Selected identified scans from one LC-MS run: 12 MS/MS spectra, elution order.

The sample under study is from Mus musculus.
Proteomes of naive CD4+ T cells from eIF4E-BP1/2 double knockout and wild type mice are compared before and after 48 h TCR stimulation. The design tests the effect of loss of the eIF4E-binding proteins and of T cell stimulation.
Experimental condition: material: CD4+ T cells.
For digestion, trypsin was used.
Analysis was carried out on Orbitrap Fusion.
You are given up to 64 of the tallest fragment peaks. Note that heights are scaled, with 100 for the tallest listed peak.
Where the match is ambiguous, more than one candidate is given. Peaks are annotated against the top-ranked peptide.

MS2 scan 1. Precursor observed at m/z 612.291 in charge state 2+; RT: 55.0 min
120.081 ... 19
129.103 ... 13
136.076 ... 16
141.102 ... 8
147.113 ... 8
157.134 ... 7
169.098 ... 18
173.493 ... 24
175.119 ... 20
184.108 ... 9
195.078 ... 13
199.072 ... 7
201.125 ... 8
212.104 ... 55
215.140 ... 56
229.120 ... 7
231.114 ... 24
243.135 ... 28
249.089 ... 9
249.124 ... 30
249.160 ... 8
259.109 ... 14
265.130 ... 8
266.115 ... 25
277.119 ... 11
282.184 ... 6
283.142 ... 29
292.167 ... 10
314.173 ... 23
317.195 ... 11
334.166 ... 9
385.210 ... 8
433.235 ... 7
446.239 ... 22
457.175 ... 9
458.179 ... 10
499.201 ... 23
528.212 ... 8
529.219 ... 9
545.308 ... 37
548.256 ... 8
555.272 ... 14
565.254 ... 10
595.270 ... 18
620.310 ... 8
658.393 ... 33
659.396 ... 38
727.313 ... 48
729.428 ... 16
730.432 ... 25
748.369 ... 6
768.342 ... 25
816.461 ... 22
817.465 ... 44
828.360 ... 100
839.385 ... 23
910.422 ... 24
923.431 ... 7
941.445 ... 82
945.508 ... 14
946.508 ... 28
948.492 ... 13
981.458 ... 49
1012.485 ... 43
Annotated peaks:
175.12,y1 +R
499.20,y3 +YC[+58.0055]
727.31,y5 +DI
828.36,y6 +T
941.45,y7 +L
1012.49,y8 +A
555.27,y9 2+ +P
212.10,b2 +NP
283.14,b3 +A
923.43,y7-H2O
195.08,b2-NH3
265.13,b3-H2O
266.12,b3-NH3
595.27,b6-NH3
184.11,a2
282.18,int PAL
136.08,immonium Y
ID: NPALTDIYC[+58.0055]R
Probability correct: 99%
Apparently also in the isolation window: EFESAIVEAAR, 2+, precursor 611.31. Ions: b2 277.12, y3 317.20, y4 446.24, y5 545.31, y6 658.39, y7 729.43, y8 816.46, y9 945.51

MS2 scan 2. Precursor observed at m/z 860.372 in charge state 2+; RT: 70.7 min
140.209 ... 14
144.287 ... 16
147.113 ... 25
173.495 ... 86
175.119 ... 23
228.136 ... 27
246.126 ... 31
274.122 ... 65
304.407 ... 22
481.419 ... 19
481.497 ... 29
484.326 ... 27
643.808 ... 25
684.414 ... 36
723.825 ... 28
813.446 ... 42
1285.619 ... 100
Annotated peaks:
175.12,y1 +R
484.33,y4 +PVI
684.41,y6 +AE
813.45,y7 +E
1285.62,y11
723.83,y12 2+ +C[+58.0055]
274.12,b2 +SW
246.13,a2
ID: SWC[+58.0055]PDC[+58.0055]VEAEPVIR
Probability correct: 90%

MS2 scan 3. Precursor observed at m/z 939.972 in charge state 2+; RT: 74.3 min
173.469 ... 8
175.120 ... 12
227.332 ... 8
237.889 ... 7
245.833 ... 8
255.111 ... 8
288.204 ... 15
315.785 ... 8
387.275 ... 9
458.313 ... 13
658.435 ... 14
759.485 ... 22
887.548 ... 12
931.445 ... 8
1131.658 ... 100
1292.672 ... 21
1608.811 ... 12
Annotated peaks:
175.12,y1 +R
288.20,y2 +L
387.28,y3 +V
458.31,y4 +A
658.44,y6 +TV
759.49,y7 +T
887.55,y8 +Q
1131.66,y10 +PF
1292.67,y11 +C[+58.0055]
931.45,precursor-NH3 2+
ID: GTLGGSNC[+58.0055]PFQTTVAVLR
Probability correct: 99%

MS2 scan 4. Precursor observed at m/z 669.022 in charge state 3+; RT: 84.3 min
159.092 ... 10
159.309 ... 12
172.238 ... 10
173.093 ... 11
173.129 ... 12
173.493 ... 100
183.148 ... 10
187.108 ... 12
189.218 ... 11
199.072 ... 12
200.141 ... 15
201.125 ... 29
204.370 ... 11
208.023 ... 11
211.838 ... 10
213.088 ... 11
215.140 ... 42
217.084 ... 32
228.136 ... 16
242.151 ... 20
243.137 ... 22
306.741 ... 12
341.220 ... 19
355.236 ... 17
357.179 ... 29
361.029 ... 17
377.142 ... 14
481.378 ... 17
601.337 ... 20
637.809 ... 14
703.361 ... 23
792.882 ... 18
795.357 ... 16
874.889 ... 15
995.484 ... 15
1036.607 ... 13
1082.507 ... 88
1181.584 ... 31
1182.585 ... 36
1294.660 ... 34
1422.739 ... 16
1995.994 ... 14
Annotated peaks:
995.48,y8
1082.51,y9 +S
1181.58,y10 +V
1294.66,y11 +L
1422.74,y12 +Q
243.14,b2 +LE
357.18,b3 +N
703.36,y12-NH3 2+
215.14,a2
341.22,int NLL
355.24,int LLQ
1182.59,y10 13C
ID: LENLLQLVSAEDFEKEK
Probability correct: 90%

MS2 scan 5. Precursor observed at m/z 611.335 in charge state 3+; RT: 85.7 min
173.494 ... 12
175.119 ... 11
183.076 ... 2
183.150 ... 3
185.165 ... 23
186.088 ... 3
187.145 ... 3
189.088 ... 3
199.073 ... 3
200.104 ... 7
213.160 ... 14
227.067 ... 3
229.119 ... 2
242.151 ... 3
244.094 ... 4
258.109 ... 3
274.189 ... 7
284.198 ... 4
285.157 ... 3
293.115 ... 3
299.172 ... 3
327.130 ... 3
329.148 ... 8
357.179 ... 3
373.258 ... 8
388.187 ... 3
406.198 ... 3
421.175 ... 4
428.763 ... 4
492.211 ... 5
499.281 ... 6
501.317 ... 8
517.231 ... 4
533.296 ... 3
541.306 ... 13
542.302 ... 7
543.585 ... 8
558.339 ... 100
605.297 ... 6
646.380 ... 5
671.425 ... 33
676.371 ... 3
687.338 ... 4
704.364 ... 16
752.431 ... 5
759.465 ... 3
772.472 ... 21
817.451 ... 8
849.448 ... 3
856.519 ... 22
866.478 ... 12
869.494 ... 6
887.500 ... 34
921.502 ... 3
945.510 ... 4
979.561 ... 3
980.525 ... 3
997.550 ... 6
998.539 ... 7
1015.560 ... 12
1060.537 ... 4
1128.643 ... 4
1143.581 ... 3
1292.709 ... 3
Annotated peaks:
175.12,y1 +R
274.19,y2 +V
373.26,y3 +V
501.32,y4 +Q
558.34,y5 +G
671.43,y6 +L
772.47,y7 +T
887.50,y8 +D
1015.56,y9 +Q
1128.64,y10 +L
213.16,b2 +LV
284.20,b3 +A
541.31,b5 +QE
704.36,b6 +Y
817.45,b7 +L
945.51,b8 +Q
1060.54,b9 +D
869.49,y8-H2O
997.55,y9-H2O
998.54,y9-NH3
499.28,y9-H2O 2+
687.34,b6-NH3
1143.58,b10-H2O
185.17,a2
676.37,a6
186.09,int GQ
200.10,int AQ
242.15,int LQ
244.09,int QD
258.11,int QE
285.16,int GQV
293.12,int EY
299.17,int VAQ
329.15,int AQE
357.18,int LQD
388.19,int EYL-H2O
406.20,int EYL
421.18,int QEY
492.21,int AQEY
ID: LVAQEYLQDTLGQVVR
Probability correct: 99%

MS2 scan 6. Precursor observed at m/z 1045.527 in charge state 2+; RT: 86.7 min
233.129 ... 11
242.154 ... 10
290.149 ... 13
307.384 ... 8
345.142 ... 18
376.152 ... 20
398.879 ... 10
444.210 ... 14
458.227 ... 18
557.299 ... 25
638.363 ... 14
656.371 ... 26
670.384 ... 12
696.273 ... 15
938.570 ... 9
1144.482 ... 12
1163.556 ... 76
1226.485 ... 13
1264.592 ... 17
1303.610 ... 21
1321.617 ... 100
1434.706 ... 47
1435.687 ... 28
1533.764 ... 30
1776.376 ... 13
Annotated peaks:
696.27,y5
1163.56,y10
1264.59,y11 +T
1321.62,y12 +G
1434.71,y13 +I
1533.76,y14 +V
444.21,b4
557.30,b5 +I
656.37,b6 +V
1303.61,y12-H2O
638.36,b6-H2O
242.15,int QI
345.14,int SEQ
458.23,int SEQI
ID: VSEQIVIGTPGTVLDWC[+58.0055]SK
Probability correct: 90%

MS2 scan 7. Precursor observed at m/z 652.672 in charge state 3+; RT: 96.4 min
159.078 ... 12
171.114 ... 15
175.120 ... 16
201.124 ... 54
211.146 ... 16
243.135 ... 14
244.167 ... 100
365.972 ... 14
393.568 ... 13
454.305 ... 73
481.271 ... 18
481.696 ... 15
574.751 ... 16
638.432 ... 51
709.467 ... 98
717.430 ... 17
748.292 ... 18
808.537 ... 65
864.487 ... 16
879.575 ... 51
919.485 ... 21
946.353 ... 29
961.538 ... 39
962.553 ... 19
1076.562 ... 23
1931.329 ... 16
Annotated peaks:
244.17,y2 +PK
454.31,y4 +PI
638.43,y6 +AI
709.47,y7 +A
808.54,y8 +V
879.58,y9 +A
159.08,b2 +GT
748.29,b7
946.35,b9-H2O
171.11,int AV
201.12,int SI
211.15,int IP
243.14,int IE
ID: GTDEC[+58.0055]AIESIAVAAIPIPK
Probability correct: 90%

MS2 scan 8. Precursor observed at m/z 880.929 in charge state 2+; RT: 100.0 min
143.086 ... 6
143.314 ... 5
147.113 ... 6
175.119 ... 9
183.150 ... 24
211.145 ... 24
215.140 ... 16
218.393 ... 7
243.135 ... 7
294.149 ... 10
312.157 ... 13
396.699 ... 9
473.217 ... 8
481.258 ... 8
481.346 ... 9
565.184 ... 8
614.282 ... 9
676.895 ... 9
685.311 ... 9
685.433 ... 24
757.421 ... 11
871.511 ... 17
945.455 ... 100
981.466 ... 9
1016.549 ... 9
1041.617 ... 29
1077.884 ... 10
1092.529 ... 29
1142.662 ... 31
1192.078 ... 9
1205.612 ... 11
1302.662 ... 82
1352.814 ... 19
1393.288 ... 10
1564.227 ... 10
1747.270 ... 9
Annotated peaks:
175.12,y1 +R
945.46,y7
1092.53,y8 +F
1205.61,y9 +L
1302.66,y10 +P
243.14,b2 +EL
312.16,b3-H2O
215.14,a2
183.15,int PL-CO
211.15,int PL
ID: ELSEPLFPYSFFER
Probability correct: 90%

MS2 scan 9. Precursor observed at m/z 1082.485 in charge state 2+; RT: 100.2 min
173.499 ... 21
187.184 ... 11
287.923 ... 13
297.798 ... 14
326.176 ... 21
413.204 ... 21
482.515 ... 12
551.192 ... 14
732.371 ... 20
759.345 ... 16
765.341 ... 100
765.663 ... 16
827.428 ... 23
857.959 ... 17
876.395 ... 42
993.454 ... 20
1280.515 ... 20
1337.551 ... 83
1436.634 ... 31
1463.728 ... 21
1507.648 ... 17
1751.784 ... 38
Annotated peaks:
765.34,y6
993.45,y8 +LD
1280.52,y11 +GDD
1337.55,y12 +G
1436.63,y13 +V
1507.65,y14 +A
1751.78,y16 +PF
876.40,y16 2+
326.18,b3 +DPL
413.20,b4 +S
827.43,b8
ID: DPLSPFAVGGDDLDPFGC[+58.0055]QR
Probability correct: 90%

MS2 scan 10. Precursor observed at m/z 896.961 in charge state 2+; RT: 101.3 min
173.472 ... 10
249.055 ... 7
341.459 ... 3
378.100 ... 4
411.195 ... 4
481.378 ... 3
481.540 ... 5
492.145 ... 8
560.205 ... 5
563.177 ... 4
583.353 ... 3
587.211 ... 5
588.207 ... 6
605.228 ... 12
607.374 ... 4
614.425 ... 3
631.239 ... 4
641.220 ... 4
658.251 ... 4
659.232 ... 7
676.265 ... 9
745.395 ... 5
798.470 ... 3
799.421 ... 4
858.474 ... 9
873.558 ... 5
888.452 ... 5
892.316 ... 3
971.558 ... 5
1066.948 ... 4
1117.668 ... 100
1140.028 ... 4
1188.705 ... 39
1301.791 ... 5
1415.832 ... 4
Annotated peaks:
614.43,y5
1117.67,y10
1188.71,y11 +A
1301.79,y12 +L
1415.83,y13 +N
249.06,b2 +SC[+58.0055]
378.10,b3 +E
492.15,b4 +N
605.23,b5 +L
676.27,b6 +A
587.21,b5-H2O
588.21,b5-NH3
658.25,b6-H2O
659.23,b6-NH3
888.45,precursor-NH3 2+
ID: SC[+58.0055]ENLAPFSTALQLLK
Probability correct: 90%

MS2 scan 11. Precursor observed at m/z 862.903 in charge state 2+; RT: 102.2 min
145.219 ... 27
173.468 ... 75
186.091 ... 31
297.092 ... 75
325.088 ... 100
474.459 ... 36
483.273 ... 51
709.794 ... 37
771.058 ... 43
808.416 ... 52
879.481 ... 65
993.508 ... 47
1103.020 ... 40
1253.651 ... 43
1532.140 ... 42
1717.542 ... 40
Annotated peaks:
808.42,y7
993.51,y9 +NA
1253.65,y11 +FL
325.09,b2 +C[+58.0055]Y
297.09,a2
ID: C[+58.0055]YFFLNAFVDTAQK
Probability correct: 90%

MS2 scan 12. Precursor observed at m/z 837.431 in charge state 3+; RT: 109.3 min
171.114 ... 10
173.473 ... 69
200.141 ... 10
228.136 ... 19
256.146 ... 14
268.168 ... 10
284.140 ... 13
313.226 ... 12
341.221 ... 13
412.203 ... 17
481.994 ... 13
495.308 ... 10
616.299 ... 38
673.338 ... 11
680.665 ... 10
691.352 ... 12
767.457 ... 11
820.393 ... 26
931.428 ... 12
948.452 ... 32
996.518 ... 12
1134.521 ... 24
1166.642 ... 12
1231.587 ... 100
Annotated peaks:
691.35,y5
820.39,y6 +E
948.45,y7 +Q
1231.59,y9 +PW
616.30,y9 2+
171.11,b2 +GI
228.14,b3 +G
341.22,b4 +L
996.52,b10
1166.64,b12 +VA
673.34,y5-H2O
931.43,y7-NH3
200.14,a3
313.23,a4
256.15,int PW-CO
268.17,int GLP
284.14,int PW
412.20,int PWQ
ID: GIGLPVAVQC[+58.0055]VALPWQEELC[+58.0055]LR
Probability correct: 90%